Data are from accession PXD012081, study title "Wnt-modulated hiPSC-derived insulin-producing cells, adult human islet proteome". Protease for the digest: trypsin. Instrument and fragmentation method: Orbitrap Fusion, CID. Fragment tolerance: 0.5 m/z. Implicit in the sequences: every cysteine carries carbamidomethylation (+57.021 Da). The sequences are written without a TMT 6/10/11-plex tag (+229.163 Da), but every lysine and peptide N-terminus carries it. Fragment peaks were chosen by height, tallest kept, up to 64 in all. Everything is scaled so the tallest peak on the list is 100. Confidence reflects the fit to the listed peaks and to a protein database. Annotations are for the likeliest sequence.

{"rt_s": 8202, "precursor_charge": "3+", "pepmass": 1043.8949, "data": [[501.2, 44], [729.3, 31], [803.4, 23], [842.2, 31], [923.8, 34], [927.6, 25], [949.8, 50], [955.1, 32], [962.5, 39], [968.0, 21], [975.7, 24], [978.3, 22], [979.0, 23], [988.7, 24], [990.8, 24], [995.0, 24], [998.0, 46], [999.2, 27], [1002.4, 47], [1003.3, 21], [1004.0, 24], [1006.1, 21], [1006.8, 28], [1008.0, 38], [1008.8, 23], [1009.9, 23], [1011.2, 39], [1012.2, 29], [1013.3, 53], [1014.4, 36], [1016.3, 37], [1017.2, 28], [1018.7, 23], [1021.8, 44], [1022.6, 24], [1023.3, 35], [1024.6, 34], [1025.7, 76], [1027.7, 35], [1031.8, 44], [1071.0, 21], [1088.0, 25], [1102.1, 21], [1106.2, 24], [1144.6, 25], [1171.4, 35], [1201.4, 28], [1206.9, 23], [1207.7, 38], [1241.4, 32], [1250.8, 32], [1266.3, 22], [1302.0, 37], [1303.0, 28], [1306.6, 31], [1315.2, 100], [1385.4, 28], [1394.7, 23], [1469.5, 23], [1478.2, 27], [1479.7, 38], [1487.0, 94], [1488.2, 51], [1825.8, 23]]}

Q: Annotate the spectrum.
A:
501.2 → y4
729.3 → b4
923.8 → y14++
927.6 → a6
949.8 → b12++
979.0 → y15-H2O++
1031.8 → y16++
1088.0 → y17++
1106.2 → b15-H2O++
1144.6 → y18++
1171.4 → b16++
1201.4 → y19++
1207.7 → b17++
1250.8 → b18++
1315.2 → b19++
1385.4 → y22-H2O++
1394.7 → y22++
1469.5 → b22-H2O++
1478.2 → b22++

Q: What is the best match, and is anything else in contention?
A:
- LQEEILLSEKQEENSLASEPQTR [high, 99%]